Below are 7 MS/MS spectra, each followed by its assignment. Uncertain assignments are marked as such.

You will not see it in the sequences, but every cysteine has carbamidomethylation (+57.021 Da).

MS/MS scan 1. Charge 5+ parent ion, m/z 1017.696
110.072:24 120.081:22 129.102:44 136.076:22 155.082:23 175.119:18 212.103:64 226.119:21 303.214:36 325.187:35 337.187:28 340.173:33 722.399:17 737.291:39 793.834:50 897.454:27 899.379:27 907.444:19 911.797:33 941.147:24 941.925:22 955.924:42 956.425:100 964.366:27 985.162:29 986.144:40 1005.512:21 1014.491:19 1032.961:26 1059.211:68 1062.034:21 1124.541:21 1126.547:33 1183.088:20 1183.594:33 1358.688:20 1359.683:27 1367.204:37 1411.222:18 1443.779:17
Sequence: unknown

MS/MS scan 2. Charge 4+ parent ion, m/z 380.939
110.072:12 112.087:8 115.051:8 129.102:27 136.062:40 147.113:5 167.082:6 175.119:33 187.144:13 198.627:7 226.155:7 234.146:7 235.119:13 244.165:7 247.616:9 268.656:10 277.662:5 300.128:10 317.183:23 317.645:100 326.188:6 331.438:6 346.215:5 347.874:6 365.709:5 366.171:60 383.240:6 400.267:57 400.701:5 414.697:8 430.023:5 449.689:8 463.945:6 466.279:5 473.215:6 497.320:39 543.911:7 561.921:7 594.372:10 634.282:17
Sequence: no confident match

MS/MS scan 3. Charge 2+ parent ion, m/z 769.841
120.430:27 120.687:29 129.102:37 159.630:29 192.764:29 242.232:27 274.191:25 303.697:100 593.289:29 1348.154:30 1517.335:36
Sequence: no confident match

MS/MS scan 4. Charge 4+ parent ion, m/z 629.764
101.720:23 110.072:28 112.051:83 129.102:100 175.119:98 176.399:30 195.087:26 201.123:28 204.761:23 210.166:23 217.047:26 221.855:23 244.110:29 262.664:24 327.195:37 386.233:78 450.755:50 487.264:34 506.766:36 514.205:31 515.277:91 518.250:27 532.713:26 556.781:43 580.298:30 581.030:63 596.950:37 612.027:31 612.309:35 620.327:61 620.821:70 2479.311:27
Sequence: unassigned

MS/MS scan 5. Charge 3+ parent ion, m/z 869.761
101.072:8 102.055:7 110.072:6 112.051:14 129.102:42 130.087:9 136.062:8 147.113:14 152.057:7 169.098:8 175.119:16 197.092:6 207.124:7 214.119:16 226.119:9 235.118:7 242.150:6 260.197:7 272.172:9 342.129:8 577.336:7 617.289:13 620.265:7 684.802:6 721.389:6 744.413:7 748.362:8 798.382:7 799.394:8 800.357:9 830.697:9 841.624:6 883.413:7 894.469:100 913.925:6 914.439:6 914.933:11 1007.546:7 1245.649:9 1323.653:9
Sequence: unassigned

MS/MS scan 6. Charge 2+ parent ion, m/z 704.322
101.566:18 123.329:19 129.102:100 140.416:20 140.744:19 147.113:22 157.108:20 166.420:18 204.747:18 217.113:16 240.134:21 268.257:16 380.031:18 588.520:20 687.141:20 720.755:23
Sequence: unassigned

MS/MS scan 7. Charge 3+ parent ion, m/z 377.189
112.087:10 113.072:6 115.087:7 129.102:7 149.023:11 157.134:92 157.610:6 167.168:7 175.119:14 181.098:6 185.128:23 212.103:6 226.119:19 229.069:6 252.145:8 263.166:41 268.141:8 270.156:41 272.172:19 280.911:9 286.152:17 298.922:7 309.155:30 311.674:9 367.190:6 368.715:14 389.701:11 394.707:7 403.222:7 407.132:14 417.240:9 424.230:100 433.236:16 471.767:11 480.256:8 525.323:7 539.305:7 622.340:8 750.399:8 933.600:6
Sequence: unassigned

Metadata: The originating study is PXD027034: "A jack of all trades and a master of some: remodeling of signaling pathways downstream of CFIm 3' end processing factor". Sample source (organism): Homo sapiens. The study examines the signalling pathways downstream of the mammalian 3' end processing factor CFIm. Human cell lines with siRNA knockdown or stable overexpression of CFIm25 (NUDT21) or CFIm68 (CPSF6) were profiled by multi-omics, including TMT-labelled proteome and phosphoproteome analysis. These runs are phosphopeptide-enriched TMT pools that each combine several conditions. The measurements were made on Q Exactive HF.